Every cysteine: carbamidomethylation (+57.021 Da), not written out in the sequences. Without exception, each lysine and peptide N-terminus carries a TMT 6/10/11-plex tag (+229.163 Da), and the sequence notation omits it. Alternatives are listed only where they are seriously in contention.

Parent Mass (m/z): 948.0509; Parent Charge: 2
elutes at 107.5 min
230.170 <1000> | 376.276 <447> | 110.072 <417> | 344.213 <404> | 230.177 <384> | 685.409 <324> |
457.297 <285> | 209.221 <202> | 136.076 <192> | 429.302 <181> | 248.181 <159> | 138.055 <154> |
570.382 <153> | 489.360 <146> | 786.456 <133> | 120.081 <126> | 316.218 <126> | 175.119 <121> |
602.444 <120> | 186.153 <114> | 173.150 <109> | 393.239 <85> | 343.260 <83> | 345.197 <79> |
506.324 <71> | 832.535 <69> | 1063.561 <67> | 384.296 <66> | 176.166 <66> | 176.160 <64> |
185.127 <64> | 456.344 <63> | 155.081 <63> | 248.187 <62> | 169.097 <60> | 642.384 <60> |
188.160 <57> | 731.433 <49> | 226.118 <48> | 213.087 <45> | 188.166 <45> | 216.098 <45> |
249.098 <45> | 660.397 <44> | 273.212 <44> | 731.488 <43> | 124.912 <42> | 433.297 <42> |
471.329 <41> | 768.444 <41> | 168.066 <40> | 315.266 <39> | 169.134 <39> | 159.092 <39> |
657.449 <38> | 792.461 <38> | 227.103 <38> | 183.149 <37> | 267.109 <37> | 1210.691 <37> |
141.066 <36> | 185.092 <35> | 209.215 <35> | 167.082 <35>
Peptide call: NLLDTYNTELLK (confident, 99%)
PTMs: only the fixed ones
Monoisotopic mass: 1894.0817 Da
Intensity explained: 50%
Protein: Histone-lysine N-methyltransferase 2A (KMT2A, Q03164)
Protein positions: 2819-2830
Precursor neutral mass: 1894.087 Da
Residues whose order the peaks leave open: Y6-N7
Peak assignments:
m/z 230.170: cleaved tag
m/z 376.276: y1
m/z 344.213: b1
m/z 685.409: b4
m/z 457.297: b2
m/z 136.076: Imm-Y
m/z 429.302: a2
m/z 570.382: b3
m/z 489.360: y2
m/z 786.456: b5
m/z 316.218: a1
m/z 602.444: y3
m/z 832.535: y5
m/z 1063.561: b7
m/z 731.488: y4
m/z 768.444: b5-H2O
m/z 1210.691: y8

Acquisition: Sample from Homo sapiens. The sample: run type: fraction series; material: cells; fraction: 5. The peptides result from digestion with trypsin. Instrument = Q Exactive HF; fragmentation = HCD.